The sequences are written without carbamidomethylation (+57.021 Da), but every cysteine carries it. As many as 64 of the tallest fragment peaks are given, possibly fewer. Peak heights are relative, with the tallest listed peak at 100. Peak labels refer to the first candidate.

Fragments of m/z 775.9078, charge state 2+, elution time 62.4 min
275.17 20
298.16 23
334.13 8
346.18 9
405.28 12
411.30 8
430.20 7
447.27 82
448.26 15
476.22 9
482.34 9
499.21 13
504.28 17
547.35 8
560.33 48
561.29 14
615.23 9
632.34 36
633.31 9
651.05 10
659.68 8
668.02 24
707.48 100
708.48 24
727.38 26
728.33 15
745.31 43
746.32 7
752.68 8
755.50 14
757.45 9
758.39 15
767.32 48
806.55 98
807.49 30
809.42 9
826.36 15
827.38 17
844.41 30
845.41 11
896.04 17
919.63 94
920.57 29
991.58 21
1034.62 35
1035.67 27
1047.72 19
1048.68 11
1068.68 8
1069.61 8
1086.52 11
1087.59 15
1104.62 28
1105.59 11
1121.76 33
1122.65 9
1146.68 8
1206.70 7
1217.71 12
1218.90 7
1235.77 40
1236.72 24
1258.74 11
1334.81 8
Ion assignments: 275.17 y3 +GAK, 346.18 y4 +A, 447.27 y5 +T, 560.33 y6 +I, 707.48 y7 +F, 806.55 y8 +V, 919.63 y9 +I, 1034.62 y10 +D, 1121.76 y11 +S, 1235.77 y12 +N, 1334.81 y13 +V, 668.02 y13(2+), 632.34 b6, 745.31 b7 +I, 844.41 b8 +V, 991.58 b9 +F, 1104.62 b10 +I, 1217.71 y12-H2O, 298.16 b3-H2O, 499.21 b5-H2O, 615.23 b6-NH3, 727.38 b7-H2O, 827.38 b8-NH3, 1086.52 b10-H2O, 1087.59 b10-NH3, 1258.74 b12-H2O, 767.32 p-H2O(2+), 448.26 y5 iso1, 561.29 y6 iso1, 633.31 b6 iso1, 708.48 y7 iso1, 746.32 b7 iso1, 807.49 y8 iso1, 845.41 b8 iso1, 920.57 y9 iso1, 1035.67 y10 iso1, 1105.59 b10 iso1, 1122.65 y11 iso1, 1218.90 y12-H2O iso1, 1236.72 y12 iso1
Proposed peptide: DTVNSDIVFITAGAK 99%
Modified residues: none; Calculated monoisotopic mass: 1549.7988 Da; Precursor mass error: +1.5 ppm; Bonds covered: 11 of 14; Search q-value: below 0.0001; Taxon: Cutibacterium granulosum; Residues whose order the peaks leave open: D1-T2, G13-K15

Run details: Origin (species): Cutibacterium granulosum DSM 20700. Digestion protease: trypsin. Recorded with CID fragmentation (instrument: Orbitrap Fusion Lumos). Fragment masses are of low resolution, good to about 0.5 m/z.